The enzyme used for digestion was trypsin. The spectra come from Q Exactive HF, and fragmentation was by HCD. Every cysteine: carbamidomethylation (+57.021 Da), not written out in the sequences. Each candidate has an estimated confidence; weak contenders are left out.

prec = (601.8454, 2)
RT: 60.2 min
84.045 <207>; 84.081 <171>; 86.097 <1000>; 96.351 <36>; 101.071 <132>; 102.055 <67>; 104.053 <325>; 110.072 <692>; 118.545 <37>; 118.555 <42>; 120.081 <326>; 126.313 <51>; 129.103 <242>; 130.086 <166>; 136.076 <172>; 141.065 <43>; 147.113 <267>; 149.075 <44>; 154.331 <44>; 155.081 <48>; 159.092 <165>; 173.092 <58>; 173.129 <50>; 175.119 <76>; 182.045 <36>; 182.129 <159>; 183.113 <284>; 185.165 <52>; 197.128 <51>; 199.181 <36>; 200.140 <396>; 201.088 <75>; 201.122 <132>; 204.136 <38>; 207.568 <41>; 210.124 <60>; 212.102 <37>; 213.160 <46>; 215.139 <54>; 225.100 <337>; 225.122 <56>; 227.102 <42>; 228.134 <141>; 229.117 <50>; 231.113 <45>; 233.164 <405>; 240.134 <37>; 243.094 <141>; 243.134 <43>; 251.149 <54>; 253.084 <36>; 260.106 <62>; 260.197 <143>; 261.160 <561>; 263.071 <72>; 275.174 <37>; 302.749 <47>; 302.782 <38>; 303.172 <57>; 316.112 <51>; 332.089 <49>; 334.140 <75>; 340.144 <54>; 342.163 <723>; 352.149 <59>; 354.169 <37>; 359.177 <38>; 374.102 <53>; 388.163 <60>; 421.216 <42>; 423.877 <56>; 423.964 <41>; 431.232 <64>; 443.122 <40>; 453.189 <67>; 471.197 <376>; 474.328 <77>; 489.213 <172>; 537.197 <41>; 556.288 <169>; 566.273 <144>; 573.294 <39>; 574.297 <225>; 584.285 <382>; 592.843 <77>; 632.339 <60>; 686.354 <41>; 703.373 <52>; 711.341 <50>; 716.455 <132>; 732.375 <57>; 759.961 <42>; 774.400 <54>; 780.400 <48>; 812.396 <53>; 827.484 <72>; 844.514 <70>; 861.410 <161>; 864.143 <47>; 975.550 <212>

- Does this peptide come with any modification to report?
  None.

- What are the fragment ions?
  147.113 y(1)
260.197 y(2)
474.328 y(4)
716.455 y(6)
844.514 y(7)
975.550 y(8)
228.134 b(2)
359.177 b(3)
129.103 y(1)-H2O
130.086 y(1)-NH3
827.484 y(7)-NH3
210.124 b(2)-H2O
812.396 b(7)-H2O
101.071 a(1)
200.140 a(2)
592.843 precursor-H2O^2
84.045 imm E-H2O
84.081 imm K-NH3
86.097 imm L/I
102.055 imm E
104.053 imm M

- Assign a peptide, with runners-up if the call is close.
  QVMQLETLLK (99%)